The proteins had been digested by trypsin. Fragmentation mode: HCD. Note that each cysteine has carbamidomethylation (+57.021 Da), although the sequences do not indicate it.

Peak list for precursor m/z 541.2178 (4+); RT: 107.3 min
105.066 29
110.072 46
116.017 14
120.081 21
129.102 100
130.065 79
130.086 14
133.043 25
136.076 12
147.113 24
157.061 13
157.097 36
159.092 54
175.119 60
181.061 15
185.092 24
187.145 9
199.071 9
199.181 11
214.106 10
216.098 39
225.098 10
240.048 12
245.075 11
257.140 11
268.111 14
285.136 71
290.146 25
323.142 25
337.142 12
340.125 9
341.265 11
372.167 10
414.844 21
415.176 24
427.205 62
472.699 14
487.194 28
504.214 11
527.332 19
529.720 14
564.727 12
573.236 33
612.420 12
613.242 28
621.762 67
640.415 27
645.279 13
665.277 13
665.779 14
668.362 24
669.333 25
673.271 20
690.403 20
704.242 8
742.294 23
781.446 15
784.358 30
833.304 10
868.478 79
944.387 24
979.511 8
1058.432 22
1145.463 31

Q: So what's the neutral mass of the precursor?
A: Subtract 1.00728 from the m/z and multiply the result by 4: 2160.842 Da.

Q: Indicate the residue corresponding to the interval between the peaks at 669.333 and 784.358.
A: The residue matching the gap of 115.025 is aspartate (D), residue mass 115.027.

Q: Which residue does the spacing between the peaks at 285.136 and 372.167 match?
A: Here the gap is 87.031, a match for serine (S) with its residue mass of 87.032.

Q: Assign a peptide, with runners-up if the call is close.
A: {"FHSDWCSPSNCDEIHDR": "almost certain, 99%"}

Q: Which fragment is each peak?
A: 175.119 [y1], 290.146 [y2], 427.205 [y3], 214.106 [y3(2+)], 669.333 [y5], 784.358 [y6], 944.387 [y7], 472.699 [y7(2+)], 1058.432 [y8], 529.720 [y8(2+)], 1145.463 [y9], 573.236 [y9(2+)], 621.762 [y10(2+)], 414.844 [y10(3+)], 665.277 [y11(2+)], 285.136 [b2], 372.167 [b3], 487.194 [b4], 673.271 [b5], 337.142 [b5(2+)], 833.304 [b6], 564.727 [y9-NH3(2+)], 257.140 [a2], 645.279 [a5], 157.097 [int. SP-CO], 185.092 [int. SP], 225.098 [int. HS], 245.075 [int. DE], 340.125 [int. HSD], 110.072 [immonium H], 120.081 [immonium F], 133.043 [immonium C(cam)], 159.092 [immonium W], 415.176 [y10(3+) isotope], 665.779 [y11(2+) isotope]

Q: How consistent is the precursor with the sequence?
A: The theoretical value, m/z 541.2167, yields a relative error of +2.0 ppm.

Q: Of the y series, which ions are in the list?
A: y1, y2, y3, y5, y6, y7, y8, y9, y10 and y11.

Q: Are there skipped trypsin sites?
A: The peptide contains none.